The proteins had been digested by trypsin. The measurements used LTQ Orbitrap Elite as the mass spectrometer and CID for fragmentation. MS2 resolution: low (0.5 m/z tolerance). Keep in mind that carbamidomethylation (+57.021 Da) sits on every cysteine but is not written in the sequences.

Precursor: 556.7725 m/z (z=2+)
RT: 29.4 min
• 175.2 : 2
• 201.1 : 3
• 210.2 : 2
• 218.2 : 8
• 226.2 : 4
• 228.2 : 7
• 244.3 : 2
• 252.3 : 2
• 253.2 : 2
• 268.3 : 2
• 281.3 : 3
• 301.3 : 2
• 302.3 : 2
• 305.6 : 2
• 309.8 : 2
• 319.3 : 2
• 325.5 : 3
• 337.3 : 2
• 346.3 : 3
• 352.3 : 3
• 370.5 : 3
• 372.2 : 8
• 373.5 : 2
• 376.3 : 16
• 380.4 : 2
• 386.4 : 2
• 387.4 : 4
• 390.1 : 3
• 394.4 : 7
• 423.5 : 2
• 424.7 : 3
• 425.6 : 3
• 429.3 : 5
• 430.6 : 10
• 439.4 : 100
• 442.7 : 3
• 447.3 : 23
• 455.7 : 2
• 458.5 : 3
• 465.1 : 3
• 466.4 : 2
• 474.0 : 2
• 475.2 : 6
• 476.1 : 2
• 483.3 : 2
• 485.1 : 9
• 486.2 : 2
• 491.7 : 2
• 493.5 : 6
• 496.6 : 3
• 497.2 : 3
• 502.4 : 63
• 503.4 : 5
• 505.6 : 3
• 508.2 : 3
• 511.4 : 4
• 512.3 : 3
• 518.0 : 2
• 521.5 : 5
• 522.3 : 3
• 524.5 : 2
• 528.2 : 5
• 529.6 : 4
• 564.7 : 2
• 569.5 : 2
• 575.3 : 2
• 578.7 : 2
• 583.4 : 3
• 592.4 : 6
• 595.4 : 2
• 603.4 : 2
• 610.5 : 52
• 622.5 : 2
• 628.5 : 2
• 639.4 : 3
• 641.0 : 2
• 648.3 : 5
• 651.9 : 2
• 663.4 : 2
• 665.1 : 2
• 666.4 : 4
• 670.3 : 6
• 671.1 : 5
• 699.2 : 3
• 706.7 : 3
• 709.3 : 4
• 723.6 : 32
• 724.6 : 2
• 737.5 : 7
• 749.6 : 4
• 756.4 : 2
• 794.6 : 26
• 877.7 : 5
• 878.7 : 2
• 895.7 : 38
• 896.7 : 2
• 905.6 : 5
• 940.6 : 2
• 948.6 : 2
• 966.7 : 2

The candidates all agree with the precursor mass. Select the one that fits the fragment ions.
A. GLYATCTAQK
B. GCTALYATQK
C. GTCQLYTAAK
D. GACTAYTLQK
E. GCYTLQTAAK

Best fit: B
Matches among the b and y ions: 6 for A, 15 for B, 10 for C, 4 for D and 8 for E.

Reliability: 0.99
Fragment assignments: b2 (218.2) | b3-H2O (301.3) | b3 (319.3) | b4-H2O (372.2) | y3 (376.3) | y8-H2O++ (439.4) | y4 (447.3) | y5-H2O (592.4) | y5 (610.5) | b6 (666.4) | y6 (723.6) | y6 13C (724.6) | b7 (737.5) | y7 (794.6) | y8-H2O (877.7) | y8 (895.7) | y8 13C (896.7) | b9-H2O (948.6)